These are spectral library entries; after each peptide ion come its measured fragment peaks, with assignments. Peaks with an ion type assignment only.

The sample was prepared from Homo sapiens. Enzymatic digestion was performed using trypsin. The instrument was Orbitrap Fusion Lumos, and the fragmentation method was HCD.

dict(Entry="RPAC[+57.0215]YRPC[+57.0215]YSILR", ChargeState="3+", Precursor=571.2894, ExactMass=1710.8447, mz=[112.087, 136.075, 158.092, 175.118, 402.701, 565.279, 565.613, 565.950, 620.297, 648.281, 656.287, 656.791, 712.833, 729.854, 769.876, 778.378, 908.464], h=[14, 66, 18, 57, 24, 18, 53, 66, 17, 31, 18, 21, 35, 23, 28, 100, 41], label=["R-NH3 immonium", "Y immonium", "y1-NH3", "y1", "b6++", "precursor-H2O+++", "precursor-NH3+++", "precursor-NH3+++ 13C", "a5", "b5", "b10++", "b10++ 13C", "b11++", "y11++", "y12-NH3++", "y12++", "y7"])
Reliability: confident, 99%

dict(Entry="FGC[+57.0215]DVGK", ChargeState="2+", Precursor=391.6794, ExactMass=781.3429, mz=[72.081, 84.080, 88.039, 120.080, 129.102, 130.086, 133.043, 147.112, 177.101, 186.123, 204.135, 205.096, 218.060, 276.065, 303.204, 333.087, 418.229, 578.255, 635.282], h=[8, 11, 2, 100, 14, 8, 6, 9, 5, 6, 17, 4, 4, 5, 7, 16, 6, 5, 19], label=["V immonium", "K-NH3 immonium", "D immonium", "F immonium", "y1-H2O", "y1-NH3", "C(cam) immonium", "y1", "a2", "y2-H2O", "y2", "b2", "internal-GC[+57.0215]", "internal-C[+57.0215]D", "y3", "internal-GC[+57.0215]D", "y4", "y5", "y6"])
Reliability: confident, 99%